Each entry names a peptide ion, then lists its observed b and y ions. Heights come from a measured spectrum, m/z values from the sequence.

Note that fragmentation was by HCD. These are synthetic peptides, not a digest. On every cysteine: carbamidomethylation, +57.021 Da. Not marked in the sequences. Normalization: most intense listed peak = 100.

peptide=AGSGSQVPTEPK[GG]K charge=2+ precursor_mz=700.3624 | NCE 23
147.113/3.0[y1] 273.119/1.0[b4] 360.151/2.0[b5] 486.303/20.0[y3] 488.210/7.0[b6]
564.306/2.0[y9^2+] 587.278/43.0[b7] 592.817/4.0[y10^2+] 615.346/2.0[y4] 627.310/2.0[b12^2+]
636.333/7.0[y11^2+] 664.844/3.0[y12^2+] 684.331/1.0[b8] 716.394/2.0[y5] 785.379/1.0[b9]
813.446/100.0[y6] 912.515/13.0[y7] 914.421/9.0[b10] 1040.573/3.0[y8] 1127.605/2.0[y9]
1253.612/3.0[b12]

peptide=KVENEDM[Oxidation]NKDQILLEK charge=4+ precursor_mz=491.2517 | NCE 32
147.113/43.0[y1] 228.171/10.0[b2] 251.665/8.0[y4^2+] 276.155/46.0[y2] 300.653/2.0[b5^2+]
308.207/1.0[y5^2+] 357.213/18.0[b3] 358.167/3.0[b6^2+] 389.239/80.0[y3] 471.256/14.0[b4]
493.798/4.0[y8^2+] 502.324/100.0[y4] 550.819/8.0[y9^2+] 552.753/2.0[b9^2+] 600.299/13.0[b5]
610.267/27.0[b10^2+] 615.408/13.0[y5] 624.337/15.0[y10^2+] 674.296/23.0[b11^2+] 681.850/7.0[y11^2+]
715.326/14.0[b6] 730.838/5.0[b12^2+] 743.466/2.0[y6] 858.493/6.0[y7] 862.361/4.0[b7]
976.404/5.0[b8] 1104.499/1.0[b9]

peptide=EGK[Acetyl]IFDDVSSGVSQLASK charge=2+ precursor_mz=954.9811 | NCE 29
147.113/4.0[y1] 234.145/12.0[y2] 305.182/16.0[y3] 357.177/100.0[b3] 418.266/12.0[y4]
470.261/13.0[b4] 546.325/5.0[y5] 617.329/2.0[b5] 633.357/27.0[y6] 732.425/4.0[y7]
789.446/16.0[y8] 876.479/17.0[y9] 946.452/6.0[b8] 963.511/50.0[y10] 1062.579/19.0[y11]
1177.606/18.0[y12] 1292.633/36.0[y13] 1439.701/56.0[y14] 1552.785/16.0[y15]

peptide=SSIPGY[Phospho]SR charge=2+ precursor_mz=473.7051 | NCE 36
175.071/5.0[b2] 175.119/10.0[y1] 262.151/2.0[y2] 330.131/48.0[y5^2+] 505.181/4.0[y3]
562.202/35.0[y4] 659.255/100.0[y5] 772.339/2.0[y6]

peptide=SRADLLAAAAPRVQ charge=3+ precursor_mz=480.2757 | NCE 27
147.076/5.0[y1] 250.153/13.0[y4^2+] 285.672/6.0[y5^2+] 321.190/2.0[y6^2+] 328.690/6.0[b6^2+]
356.709/3.0[y7^2+] 364.208/23.0[b7^2+] 392.227/1.0[y8^2+] 399.727/28.0[b8^2+] 402.246/2.0[y3]
430.204/7.0[b4] 435.246/9.0[b9^2+] 499.299/100.0[y4] 543.289/38.0[b5] 570.336/47.0[y5]
597.341/2.0[b12^2+] 641.373/58.0[y6] 646.875/1.0[b13^2+] 656.373/45.0[b6] 712.410/34.0[y7]
727.410/53.0[b7] 783.447/19.0[y8] 798.447/29.0[b8] 869.484/10.0[b9] 940.521/2.0[b10]

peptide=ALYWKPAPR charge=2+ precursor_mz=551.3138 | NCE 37
175.119/5.0[y1] 185.128/15.0[b2] 272.172/6.0[y2] 284.682/3.0[y5^2+] 343.209/3.0[y3]
348.192/9.0[b3] 377.722/2.0[y6^2+] 440.262/100.0[y4] 459.253/6.0[y7^2+] 515.795/3.0[y8^2+]
534.271/2.0[b4] 568.357/38.0[y5] 754.436/37.0[y6] 917.499/23.0[y7]

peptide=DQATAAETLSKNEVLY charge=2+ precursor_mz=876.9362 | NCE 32
182.081/18.0[y1] 244.093/100.0[b2] 295.165/42.0[y2] 315.130/42.0[b3] 416.178/18.0[b4]
487.215/9.0[b5] 523.276/8.0[y4] 558.780/4.0[b11^2+] 615.802/6.0[b12^2+] 680.323/21.0[b13^2+]
687.294/5.0[b7] 729.857/1.0[b14^2+] 755.393/3.0[y14^2+] 765.414/7.0[y6] 786.399/5.0[b15^2+]
788.342/6.0[b8] 852.446/9.0[y7] 965.530/3.0[y8] 988.458/5.0[b10] 1066.578/5.0[y9]
1116.553/11.0[b11] 1195.620/3.0[y10] 1230.596/4.0[b12] 1266.658/4.0[y11] 1337.695/2.0[y12]
1359.639/11.0[b13] 1458.707/3.0[b14]

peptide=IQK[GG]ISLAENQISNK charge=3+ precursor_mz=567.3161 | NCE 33
147.113/16.0[y1] 242.150/38.0[b2] 261.156/29.0[y2] 342.706/5.0[b5^2+] 348.188/100.0[y3]
352.190/2.0[y6^2+] 399.248/3.0[b6^2+] 434.766/2.0[b7^2+] 452.230/2.0[y8^2+] 461.272/61.0[y4]
484.288/36.0[b3] 499.287/2.0[b8^2+] 508.772/1.0[y9^2+] 589.330/25.0[y5] 597.372/13.0[b4]
620.338/3.0[b10^2+] 684.404/22.0[b5] 703.373/71.0[y6] 720.396/4.0[b12^2+] 729.899/8.0[y12^2+]
777.418/2.0[b13^2+] 797.488/14.0[b6] 832.416/61.0[y7] 903.453/59.0[y8] 997.568/5.0[b8]
1016.537/13.0[y9] 1103.569/30.0[y10] 1111.611/3.0[b9] 1216.653/5.0[y11] 1239.669/2.0[b10]

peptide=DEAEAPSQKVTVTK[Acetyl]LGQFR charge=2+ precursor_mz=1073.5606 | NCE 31
175.119/9.0[y1] 245.077/32.0[b2] 316.114/38.0[b3] 322.187/3.0[y2] 445.157/32.0[b4]
507.267/24.0[y4] 516.194/15.0[b5] 613.246/4.0[b6] 620.352/16.0[y5] 723.925/8.0[y12^2+]
790.457/12.0[y6] 815.967/100.0[y14^2+] 851.486/52.0[y15^2+] 891.505/53.0[y7] 916.007/9.0[y16^2+]
951.526/15.0[y17^2+] 990.573/26.0[y8] 1016.047/9.0[y18^2+] 1055.500/17.0[b10] 1091.621/98.0[y9]
1156.548/3.0[b11] 1190.689/80.0[y10] 1255.616/3.0[b12] 1318.784/41.0[y11] 1446.843/11.0[y12]
1533.875/17.0[y13] 1630.927/76.0[y14] 1701.965/9.0[y15]

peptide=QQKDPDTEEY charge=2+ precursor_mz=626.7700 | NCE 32
182.081/100.0[y1] 257.124/9.3[b2] 311.124/12.0[y2] 385.219/1.3[b3] 407.190/1.3[b7^2+]
471.712/5.3[b8^2+] 500.246/8.0[b4] 536.233/6.7[b9^2+] 541.214/2.7[y4] 562.741/1.3[y9^2+]
712.326/8.0[b6] 753.294/13.3[y6] 813.374/5.3[b7] 868.321/1.3[y7] 942.416/13.3[b8]
996.416/14.7[y8] 1071.459/5.3[b9] 1124.474/2.7[y9]

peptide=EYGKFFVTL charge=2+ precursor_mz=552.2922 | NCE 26
132.102/39.0[y1] 233.150/100.0[y2] 293.113/4.0[b2] 332.218/3.0[y3] 478.230/10.0[b4]
486.745/1.0[b8^2+] 625.298/2.0[b5] 626.355/1.0[y5] 772.366/4.0[b6] 811.471/25.0[y7]
871.435/20.0[b7] 972.483/10.0[b8] 974.535/2.0[y8]

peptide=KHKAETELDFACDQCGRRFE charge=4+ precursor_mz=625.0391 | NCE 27
148.060/18.0[y1] 266.161/9.0[b2] 297.672/2.0[b5^2+] 348.195/7.0[b6^2+] 412.717/25.0[b7^2+]
469.259/29.0[b8^2+] 476.725/22.0[y7^2+] 482.540/8.0[y11^3+] 526.772/21.0[b9^2+] 534.238/6.0[y8^2+]
558.591/5.0[b14^3+] 600.306/10.0[b10^2+] 614.253/28.0[y9^2+] 635.825/7.0[b11^2+] 649.772/49.0[y10^2+]
695.383/4.0[b6] 723.306/58.0[y11^2+] 744.665/8.0[y18^3+] 773.354/5.0[b13^2+] 780.820/100.0[y12^2+]
790.351/39.0[y19^3+] 824.426/11.0[b7] 837.362/37.0[y13^2+] 901.883/10.0[y14^2+] 937.510/3.0[b8]
952.407/4.0[y15^2+]